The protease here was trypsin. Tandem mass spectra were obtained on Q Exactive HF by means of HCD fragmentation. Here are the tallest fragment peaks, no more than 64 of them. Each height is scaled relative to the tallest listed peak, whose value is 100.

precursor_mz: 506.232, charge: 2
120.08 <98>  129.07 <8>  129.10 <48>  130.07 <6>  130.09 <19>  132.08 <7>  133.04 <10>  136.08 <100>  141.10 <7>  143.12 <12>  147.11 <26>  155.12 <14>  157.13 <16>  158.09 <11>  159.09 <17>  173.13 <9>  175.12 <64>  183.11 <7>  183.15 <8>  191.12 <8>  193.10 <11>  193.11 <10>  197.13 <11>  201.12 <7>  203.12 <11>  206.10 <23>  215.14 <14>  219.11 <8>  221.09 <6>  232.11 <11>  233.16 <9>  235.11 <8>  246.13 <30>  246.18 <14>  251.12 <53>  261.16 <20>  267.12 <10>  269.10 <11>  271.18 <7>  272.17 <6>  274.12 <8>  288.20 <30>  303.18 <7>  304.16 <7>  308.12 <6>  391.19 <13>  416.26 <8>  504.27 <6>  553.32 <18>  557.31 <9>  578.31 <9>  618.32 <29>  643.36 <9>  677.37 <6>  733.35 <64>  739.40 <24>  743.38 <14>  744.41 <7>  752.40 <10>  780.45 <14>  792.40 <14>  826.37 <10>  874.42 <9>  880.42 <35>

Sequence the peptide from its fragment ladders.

The precursor has m/z 506.232 and charge 2+, which gives a neutral mass of 1010.449 Da.

y series (read from the C-terminus; start 19.018, water plus a proton):
y1 175.12: +156.10 = R
y2 304.16: +129.04 = E
y3 391.19: +87.03 = S
y5 618.32: +227.13 = maybe A + R, or L/I + N, or Q + V; order not shown
y6 733.35: +115.03 = D
y7 880.42: +147.07 = F
Remaining mass between the last y ion and MH+: 131.04 = M

From these steps alone: MFD[gap 227.13]SER.

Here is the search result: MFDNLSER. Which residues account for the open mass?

NL weighs 227.127, for the gap of 227.13.
The peptide's calculated mass is 1010.449 Da.

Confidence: confident, 99%
Peak assignments:
imm. F	120.08
y1-NH3	158.09
y1	175.12
a2	251.12
y2	304.16
y3	391.19
y5	618.32
y6	733.35
y7	880.42